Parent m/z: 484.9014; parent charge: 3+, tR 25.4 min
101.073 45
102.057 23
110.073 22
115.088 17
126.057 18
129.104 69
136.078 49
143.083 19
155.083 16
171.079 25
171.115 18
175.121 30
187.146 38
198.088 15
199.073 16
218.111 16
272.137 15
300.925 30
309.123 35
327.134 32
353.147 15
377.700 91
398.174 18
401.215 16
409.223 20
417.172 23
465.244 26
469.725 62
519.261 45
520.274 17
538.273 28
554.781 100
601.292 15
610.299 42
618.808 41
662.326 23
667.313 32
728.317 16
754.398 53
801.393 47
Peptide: ESQAVRN(+0.98)EEYAR
ID confidence: confident, 99%
Modifications: deamidation on N7 | Elemental formula: C59H93N19O24 | Calculated mass: 1451.6641 Da | Precursor mass error: +12.6 ppm | Share of listed intensity explained: 50% | Cleavages seen: 9 of 11 | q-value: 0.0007 | Observed mass: 1451.682 Da | Residues the ladder does not order: R6-N7, Y10-A11
Ions assigned: 554.781 y9^2; 469.725 y7^2; 136.078 imm Y; 519.261 y8^2; 101.073 imm Q; 610.299 y10-17^2; 618.808 y10^2; 667.313 y5; 327.134 b3-18; 175.121 y1; 538.273 y4; 662.326 y11^2; 102.057 a1; 409.223 y3; 171.115 int(AV); 398.174 b4-18; 199.073 b2-18; 272.137 int(RN(+0.98))

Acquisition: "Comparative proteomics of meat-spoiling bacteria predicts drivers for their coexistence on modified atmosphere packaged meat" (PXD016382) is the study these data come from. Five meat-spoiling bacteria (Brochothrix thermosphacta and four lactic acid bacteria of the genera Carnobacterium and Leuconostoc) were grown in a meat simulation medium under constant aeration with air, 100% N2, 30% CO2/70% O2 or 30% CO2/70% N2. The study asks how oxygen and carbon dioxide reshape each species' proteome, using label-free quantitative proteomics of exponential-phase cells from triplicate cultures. Digested with trypsin. Spectra were acquired by HCD fragmentation; the instrument was Q Exactive HF-X.